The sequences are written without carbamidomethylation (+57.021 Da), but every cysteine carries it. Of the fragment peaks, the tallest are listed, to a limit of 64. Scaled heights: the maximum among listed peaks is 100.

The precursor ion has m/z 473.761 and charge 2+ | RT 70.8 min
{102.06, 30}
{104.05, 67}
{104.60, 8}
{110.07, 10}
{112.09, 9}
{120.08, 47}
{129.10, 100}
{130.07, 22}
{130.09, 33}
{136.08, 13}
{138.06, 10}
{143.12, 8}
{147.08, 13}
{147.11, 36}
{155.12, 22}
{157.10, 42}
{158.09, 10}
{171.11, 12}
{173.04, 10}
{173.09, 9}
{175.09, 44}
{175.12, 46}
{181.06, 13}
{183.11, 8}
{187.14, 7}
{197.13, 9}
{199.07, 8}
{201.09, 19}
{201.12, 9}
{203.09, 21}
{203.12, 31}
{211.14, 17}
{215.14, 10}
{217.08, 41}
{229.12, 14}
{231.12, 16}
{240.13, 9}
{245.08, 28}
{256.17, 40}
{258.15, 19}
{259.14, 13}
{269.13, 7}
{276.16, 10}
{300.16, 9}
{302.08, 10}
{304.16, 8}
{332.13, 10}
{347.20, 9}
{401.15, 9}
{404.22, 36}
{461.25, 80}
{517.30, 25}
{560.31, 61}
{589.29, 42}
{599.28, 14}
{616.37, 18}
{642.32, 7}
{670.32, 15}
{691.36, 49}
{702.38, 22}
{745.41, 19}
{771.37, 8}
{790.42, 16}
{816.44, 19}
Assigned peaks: 129.10 is a2, 461.25 is y5, 104.05 is imm(M), 560.31 is y6, 691.36 is y7, 175.12 is y1, 157.10 is b2, 256.17 is b3, 790.42 is y8, 259.14 is y2-NH3, 158.09 is y1-NH3, 112.09 is imm(R-NH3)
Best match: GVVMVGGATR
Est. probability: 99%
Modified residues: none
Elemental formula: C39H71N13O12S
Calculated mass: 945.5066 Da
Matched intensity: 37%
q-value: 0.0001
Protein: Chaperone protein HscA homolog (hscA, Q7WK59)
Position in protein: 333-342
Precursor neutral mass: 945.507 Da
Probable co-eluting peptide: MAEVLGAEK/2 at m/z 474.25, with 147.11 is y1, 203.09 is b2, 276.16 is y2, 332.13 is b3, 404.22 is y4, 517.30 is y5, 616.37 is y6, 745.41 is y7, 816.44 is y8

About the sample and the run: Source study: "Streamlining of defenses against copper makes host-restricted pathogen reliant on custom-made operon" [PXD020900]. Origin (species): Bordetella bronchiseptica. Experimental condition: material: cells; medium: Stainer-Scholte medium. The digest was prepared with trypsin. Instrument used: Q Exactive.